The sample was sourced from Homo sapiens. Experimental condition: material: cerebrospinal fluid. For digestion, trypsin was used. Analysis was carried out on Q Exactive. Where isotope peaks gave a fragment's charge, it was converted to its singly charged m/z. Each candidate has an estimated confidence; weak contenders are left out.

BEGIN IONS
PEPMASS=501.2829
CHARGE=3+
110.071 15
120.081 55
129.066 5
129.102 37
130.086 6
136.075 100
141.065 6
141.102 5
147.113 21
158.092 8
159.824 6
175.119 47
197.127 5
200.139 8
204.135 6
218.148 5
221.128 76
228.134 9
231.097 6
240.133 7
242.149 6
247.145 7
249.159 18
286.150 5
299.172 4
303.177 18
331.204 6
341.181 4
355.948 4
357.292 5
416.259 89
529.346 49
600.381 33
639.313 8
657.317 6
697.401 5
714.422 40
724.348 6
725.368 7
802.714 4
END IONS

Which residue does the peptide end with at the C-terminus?
Arginine, i.e. R.

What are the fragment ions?
y1+ 175.119; y2+ 303.177; y3+ 416.259; y4+ 529.346; y5+ 600.381; y6+ 714.422; y1-NH3+ 158.092; y2-NH3+ 286.150; y6-NH3+ 697.401; b2-NH3+ 240.133; b2-H2O++ 120.081; b3-NH3+ 341.181; b6-H2O+ 657.317; int LN-CO 200.139; int LN 228.134; int TE 231.097; int LQ 242.149; int LNA 299.172

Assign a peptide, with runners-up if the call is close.
QKTESTLNALLQR, probability 99%

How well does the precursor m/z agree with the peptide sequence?
Against the calculated m/z of 501.2826, the error is +0.6 ppm.

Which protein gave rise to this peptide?
Neuronal pentraxin-2 (NPTX2, P47972), residues 196 to 208.

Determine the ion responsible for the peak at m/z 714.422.
The signal at m/z 714.422 corresponds to y6+, namely the last 6 residues (NALLQR), charge 1+.

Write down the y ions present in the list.
y1, y2, y3, y4, y5 and y6.